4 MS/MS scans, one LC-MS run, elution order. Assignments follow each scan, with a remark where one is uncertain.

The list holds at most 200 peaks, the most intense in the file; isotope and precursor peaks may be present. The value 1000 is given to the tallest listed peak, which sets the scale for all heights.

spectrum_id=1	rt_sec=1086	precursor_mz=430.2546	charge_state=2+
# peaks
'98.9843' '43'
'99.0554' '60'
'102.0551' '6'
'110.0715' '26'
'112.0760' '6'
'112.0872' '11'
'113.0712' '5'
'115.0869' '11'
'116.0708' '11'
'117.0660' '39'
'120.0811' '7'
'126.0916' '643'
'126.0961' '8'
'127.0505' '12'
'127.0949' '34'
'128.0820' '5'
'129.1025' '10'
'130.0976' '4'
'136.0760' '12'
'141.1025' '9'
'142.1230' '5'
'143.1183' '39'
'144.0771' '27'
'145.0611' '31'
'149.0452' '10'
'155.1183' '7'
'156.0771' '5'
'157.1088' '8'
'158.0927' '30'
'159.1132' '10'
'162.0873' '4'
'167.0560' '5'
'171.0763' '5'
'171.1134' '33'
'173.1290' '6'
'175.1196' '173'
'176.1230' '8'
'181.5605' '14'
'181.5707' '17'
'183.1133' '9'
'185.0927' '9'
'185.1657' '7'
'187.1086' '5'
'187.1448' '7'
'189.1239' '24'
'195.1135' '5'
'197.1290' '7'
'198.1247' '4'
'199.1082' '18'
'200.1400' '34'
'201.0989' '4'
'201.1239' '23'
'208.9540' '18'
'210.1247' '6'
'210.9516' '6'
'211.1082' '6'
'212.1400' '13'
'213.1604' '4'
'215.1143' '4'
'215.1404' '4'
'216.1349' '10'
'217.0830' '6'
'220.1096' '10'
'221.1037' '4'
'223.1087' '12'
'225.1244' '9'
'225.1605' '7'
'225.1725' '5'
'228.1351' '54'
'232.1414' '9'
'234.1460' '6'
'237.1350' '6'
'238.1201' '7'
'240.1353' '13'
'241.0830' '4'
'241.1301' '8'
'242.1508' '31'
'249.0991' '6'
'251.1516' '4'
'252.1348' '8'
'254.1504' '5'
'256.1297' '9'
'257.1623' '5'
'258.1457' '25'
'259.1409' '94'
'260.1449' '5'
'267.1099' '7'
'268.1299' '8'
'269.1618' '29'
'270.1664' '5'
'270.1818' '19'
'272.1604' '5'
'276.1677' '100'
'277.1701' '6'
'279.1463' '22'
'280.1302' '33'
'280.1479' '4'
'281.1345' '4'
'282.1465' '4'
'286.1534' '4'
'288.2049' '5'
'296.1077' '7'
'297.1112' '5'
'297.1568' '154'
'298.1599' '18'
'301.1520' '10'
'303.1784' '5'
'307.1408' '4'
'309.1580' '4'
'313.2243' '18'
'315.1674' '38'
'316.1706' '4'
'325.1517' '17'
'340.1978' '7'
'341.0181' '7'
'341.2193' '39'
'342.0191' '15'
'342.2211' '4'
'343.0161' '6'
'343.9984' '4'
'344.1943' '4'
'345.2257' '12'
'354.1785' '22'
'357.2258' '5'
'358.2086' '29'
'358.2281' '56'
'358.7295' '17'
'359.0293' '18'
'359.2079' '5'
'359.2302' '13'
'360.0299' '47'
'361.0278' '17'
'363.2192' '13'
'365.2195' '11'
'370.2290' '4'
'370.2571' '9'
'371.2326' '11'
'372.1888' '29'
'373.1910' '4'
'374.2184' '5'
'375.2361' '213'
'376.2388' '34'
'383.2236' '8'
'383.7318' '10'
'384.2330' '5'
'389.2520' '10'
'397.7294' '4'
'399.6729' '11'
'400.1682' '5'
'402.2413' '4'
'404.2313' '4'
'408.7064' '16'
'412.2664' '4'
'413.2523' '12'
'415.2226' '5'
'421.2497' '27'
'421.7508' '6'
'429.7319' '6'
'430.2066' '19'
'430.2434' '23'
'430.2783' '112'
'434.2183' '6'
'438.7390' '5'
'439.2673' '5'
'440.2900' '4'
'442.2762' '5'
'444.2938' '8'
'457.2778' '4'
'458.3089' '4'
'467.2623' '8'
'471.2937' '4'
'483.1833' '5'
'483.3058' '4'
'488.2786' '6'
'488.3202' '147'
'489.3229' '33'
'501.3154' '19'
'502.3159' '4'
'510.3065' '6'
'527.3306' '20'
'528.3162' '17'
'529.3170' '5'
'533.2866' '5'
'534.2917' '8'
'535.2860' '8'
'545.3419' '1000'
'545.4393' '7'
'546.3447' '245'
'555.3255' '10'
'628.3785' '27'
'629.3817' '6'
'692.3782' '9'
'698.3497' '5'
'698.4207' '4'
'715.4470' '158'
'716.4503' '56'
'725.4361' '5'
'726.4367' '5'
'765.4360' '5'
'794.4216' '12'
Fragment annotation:
mz,ion
545.3419,y(5)
126.0916,Imm-K(ac)-NH3
546.3447,y(5)+i
375.2361,y(3)
175.1196,y(1)
715.4470,y(6)
297.1568,b(3)-H2O
488.3202,y(4)
276.1677,y(2)
259.1409,y(2)-NH3
716.4503,y(6)+i
358.2281,y(6)(2+)
228.1351,int. K(ac)G
341.2193,int. K(ac)GI
143.1183,Imm-K(ac)
117.0660,a(2)
315.1674,b(3)
200.1400,int. K(ac)G-CO
376.2388,y(3)+i
127.0949,Imm-K(ac)-NH3+i
489.3229,y(4)+i
171.1134,int. GI
145.0611,b(2)
158.0927,y(1)-NH3
358.2086,y(3)-NH3
372.1888,b(4)
421.2497,prec-H2O(2+)
258.1457,int. SK(ac)
201.1239,int. VT
354.1785,b(4)-H2O
527.3306,y(5)-H2O
270.1818,int. GIV
298.1599,b(3)-H2O+i
358.7295,y(6)(2+)+i
528.3162,y(5)-NH3
359.2302,y(6)(2+)+2i
240.1353,int. SK(ac)-H2O
127.0505,b(2)-H2O
371.2326,int. GIVT
112.0872,Imm-R-NH3
183.1133,int. VT-H2O
176.1230,y(1)+i
157.1088,y(1)-H2O
467.2623,b(5)-H2O
185.1657,int. IV-CO
421.7508,prec-H2O(2+)+i
173.1290,int. VT-CO
277.1701,y(2)+i
260.1449,y(2)-NH3+i
529.3170,y(5)-NH3+i
357.2258,y(3)-H2O
316.1706,b(3)+i
471.2937,y(4)-NH3
344.1943,a(4)
698.4207,y(6)-NH3
440.2900,int. K(ac)GIV
213.1604,int. IV
342.2211,int. K(ac)GI+i
373.1910,b(4)+i
Putative IDs: {"GSK(ac)GIVTR": "near certain"}
Modifications: acetylation on K3
Chemical formula: C36H66N12O12

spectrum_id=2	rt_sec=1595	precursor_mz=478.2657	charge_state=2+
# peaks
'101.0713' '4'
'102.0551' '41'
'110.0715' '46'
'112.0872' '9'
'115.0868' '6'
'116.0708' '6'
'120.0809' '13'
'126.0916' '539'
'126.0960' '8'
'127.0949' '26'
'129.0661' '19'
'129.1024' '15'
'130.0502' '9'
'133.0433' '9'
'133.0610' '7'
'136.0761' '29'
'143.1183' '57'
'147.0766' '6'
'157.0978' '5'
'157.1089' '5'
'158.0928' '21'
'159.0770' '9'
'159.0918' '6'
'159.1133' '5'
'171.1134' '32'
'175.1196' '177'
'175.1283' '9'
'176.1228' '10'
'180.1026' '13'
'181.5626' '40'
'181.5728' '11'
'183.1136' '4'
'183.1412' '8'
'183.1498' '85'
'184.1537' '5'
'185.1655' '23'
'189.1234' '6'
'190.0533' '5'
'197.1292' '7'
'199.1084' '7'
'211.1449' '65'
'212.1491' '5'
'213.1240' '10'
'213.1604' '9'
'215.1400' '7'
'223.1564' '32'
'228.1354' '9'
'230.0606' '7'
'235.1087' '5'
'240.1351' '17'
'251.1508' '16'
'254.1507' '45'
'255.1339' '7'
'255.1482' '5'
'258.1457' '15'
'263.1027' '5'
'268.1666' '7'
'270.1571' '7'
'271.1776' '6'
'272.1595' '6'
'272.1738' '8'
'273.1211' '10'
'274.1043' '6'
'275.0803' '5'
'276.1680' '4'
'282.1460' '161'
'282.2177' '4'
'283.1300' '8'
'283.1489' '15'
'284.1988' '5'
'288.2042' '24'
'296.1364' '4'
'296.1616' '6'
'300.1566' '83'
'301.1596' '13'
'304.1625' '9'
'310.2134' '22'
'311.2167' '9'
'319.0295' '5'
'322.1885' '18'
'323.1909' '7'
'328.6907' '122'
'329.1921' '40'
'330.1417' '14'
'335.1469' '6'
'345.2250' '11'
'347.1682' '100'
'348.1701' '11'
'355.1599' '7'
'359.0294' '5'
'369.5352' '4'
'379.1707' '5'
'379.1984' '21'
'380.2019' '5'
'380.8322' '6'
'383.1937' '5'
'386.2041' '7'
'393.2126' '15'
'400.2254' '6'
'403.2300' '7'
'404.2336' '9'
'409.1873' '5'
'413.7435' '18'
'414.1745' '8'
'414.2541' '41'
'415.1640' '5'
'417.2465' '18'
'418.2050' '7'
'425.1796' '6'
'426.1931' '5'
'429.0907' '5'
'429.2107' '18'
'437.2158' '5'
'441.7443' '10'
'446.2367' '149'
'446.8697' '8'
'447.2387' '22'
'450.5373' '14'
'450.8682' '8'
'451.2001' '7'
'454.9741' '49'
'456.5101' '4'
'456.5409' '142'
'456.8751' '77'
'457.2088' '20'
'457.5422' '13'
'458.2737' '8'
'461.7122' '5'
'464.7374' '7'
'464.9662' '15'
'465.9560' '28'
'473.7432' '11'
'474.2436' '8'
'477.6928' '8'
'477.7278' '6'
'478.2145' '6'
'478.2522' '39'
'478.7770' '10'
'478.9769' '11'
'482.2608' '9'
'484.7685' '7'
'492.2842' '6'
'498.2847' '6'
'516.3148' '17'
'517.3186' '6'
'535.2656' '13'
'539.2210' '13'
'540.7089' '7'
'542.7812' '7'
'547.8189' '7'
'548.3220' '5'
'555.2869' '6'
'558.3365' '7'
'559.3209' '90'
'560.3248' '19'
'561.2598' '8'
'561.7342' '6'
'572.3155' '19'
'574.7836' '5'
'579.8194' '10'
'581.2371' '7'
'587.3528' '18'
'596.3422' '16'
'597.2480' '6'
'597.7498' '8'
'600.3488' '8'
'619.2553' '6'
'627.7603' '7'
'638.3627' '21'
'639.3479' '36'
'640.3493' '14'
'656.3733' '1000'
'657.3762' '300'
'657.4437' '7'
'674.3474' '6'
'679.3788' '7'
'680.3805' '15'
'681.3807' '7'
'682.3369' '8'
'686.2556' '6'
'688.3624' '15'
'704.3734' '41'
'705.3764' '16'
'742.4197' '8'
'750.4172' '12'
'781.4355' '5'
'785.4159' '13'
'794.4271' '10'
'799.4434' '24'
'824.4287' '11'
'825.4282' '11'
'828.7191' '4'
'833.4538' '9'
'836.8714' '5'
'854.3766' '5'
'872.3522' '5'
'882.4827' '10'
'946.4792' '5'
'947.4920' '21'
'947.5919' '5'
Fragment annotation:
mz,ion
656.3733,y(6)
126.0916,Imm-K(ac)-NH3
657.3762,y(6)+i
175.1196,y(1)
282.1460,b(2)-H2O
446.2367,y(4)
328.6907,y(6)(2+)
347.1682,y(3)
559.3209,y(5)
183.1498,int. PL-CO
300.1566,b(2)
211.1449,int. PL
143.1183,Imm-K(ac)
102.0551,a(1)
329.1921,y(6)(2+)+i
639.3479,y(6)-NH3
127.0949,Imm-K(ac)-NH3+i
185.1655,int. LV-CO
447.2387,y(4)+i
310.2134,int. PLV
638.3627,y(6)-H2O
379.1984,b(3)-H2O
158.0928,y(1)-NH3
560.3248,y(5)+i
413.7435,y(7)(2+)
429.2107,y(4)-NH3
283.1489,b(2)-H2O+i
129.1024,int. VG-CO
640.3493,y(6)-NH3+i
330.1417,y(3)-NH3
301.1596,b(2)+i
348.1701,y(3)+i
273.1211,y(2)-NH3
176.1228,y(1)+i
213.1604,int. LV
311.2167,int. PLV+i
112.0872,Imm-R-NH3
482.2608,int. PLVGD
283.1300,b(2)-NH3
268.1666,int. K(ac)P
492.2842,b(4)-H2O
272.1595,a(2)
184.1537,int. PL-CO+i
212.1491,int. PL+i
157.0978,int. VG
157.1089,y(1)-H2O
380.2019,b(3)-H2O+i
Putative IDs: {"EK(ac)PLVGDR": "near certain"}
Modifications: acetylation on K2
Chemical formula: C41H70N12O14

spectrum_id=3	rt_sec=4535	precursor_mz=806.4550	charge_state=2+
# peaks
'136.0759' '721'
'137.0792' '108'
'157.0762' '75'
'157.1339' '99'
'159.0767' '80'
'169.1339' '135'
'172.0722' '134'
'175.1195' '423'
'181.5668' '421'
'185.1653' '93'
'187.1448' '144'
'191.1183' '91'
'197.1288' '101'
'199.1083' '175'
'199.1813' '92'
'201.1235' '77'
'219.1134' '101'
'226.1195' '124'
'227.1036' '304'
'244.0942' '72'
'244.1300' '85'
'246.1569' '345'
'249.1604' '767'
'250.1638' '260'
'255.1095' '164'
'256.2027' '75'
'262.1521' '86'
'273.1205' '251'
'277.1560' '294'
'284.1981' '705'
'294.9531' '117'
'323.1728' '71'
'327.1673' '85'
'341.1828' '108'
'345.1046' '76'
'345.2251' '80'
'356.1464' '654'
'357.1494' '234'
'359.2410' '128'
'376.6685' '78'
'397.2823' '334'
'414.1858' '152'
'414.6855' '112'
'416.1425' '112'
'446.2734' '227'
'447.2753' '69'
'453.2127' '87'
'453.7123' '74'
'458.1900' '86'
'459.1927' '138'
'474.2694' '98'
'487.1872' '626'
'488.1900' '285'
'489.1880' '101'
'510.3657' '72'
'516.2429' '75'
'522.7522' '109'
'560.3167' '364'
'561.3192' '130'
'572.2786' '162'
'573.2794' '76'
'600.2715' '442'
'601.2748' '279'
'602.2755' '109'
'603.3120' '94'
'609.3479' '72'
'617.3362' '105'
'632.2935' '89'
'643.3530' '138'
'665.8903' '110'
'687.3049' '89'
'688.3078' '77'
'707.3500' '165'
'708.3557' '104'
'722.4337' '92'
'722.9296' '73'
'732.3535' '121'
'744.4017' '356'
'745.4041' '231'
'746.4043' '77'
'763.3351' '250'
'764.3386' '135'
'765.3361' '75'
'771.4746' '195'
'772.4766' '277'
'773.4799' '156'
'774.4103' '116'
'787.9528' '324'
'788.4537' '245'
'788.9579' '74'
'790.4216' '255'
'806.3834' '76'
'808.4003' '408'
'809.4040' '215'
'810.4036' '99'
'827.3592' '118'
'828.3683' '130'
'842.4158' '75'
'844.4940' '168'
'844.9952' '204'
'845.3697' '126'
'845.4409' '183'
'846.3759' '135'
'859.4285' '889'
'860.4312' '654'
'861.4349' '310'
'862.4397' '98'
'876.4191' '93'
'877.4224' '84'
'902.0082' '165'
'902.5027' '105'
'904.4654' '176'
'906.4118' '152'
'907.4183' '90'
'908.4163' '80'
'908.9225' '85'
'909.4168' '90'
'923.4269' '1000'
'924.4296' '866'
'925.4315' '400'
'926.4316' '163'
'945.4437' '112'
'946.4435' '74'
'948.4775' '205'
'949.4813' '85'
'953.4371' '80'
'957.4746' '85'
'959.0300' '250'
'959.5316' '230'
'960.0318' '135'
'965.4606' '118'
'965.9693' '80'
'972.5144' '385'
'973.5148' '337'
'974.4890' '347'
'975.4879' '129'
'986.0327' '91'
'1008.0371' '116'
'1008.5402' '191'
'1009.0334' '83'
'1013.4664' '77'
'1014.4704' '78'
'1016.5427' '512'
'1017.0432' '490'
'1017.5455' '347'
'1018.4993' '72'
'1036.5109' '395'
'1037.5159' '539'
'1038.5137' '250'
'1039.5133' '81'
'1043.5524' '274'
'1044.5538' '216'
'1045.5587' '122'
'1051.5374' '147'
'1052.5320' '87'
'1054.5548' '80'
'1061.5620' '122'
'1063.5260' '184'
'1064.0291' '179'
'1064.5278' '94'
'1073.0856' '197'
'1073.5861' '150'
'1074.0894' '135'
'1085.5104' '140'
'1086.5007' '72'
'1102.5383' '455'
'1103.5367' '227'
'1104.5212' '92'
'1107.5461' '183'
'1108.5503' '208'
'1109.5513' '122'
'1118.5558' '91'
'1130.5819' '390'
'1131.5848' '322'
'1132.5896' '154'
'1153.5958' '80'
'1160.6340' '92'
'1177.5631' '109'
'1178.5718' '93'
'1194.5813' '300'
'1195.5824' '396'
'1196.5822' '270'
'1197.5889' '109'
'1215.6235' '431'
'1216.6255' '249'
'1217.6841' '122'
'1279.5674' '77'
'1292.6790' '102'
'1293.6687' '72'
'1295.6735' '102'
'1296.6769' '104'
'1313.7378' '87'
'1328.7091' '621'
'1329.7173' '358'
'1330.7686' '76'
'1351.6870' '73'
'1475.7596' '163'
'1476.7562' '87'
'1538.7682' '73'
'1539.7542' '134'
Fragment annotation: -
Putative IDs: unidentified

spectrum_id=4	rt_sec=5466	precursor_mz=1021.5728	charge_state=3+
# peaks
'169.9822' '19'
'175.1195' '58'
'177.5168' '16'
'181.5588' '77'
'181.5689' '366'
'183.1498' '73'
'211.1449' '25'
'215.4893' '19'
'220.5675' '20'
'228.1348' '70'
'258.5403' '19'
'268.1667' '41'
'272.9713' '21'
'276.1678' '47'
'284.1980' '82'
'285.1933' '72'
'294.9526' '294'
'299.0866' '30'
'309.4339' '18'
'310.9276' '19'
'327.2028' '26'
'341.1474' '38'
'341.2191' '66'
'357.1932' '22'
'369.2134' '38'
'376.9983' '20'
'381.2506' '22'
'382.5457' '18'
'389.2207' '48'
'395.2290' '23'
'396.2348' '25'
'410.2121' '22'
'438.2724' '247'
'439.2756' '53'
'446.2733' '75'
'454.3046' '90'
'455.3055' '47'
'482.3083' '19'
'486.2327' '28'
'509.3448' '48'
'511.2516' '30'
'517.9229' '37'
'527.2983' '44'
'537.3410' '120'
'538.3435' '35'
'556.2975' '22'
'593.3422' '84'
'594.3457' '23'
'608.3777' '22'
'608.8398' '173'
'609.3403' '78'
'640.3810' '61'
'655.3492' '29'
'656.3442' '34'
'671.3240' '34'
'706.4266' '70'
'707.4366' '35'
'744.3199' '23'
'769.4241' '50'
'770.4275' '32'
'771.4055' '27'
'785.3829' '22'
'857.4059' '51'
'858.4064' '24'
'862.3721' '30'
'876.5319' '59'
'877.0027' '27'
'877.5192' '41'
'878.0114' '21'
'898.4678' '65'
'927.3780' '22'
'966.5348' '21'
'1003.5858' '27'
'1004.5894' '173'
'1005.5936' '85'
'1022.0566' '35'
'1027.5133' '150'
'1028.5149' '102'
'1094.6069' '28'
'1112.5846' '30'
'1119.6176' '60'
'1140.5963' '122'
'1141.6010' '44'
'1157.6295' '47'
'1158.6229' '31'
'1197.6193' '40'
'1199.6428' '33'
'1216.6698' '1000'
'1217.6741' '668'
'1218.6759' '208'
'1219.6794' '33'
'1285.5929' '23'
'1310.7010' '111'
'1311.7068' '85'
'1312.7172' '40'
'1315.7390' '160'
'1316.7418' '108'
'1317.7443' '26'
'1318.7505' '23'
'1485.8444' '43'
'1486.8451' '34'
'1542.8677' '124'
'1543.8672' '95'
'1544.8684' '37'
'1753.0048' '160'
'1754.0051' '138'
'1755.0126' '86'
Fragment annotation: -
Putative IDs: unidentified

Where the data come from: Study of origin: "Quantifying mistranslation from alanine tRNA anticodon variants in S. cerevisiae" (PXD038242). Sample species: Saccharomyces cerevisiae. The study measures how much alanine is wrongly incorporated into yeast proteins when cells express one of 57 alanine tRNAs with altered anticodons. Each strain carries a single-copy plasmid with one tRNA variant under doxycycline induction, and the proteome is analysed by LC-MS/MS to detect substitutions of the codon-specified amino acid by alanine. Recorded for this sample: material: cells; medium: medium lacking leucine and uracil. The peptides result from digestion with trypsin. Tandem mass spectra were obtained on Orbitrap Eclipse by means of HCD fragmentation.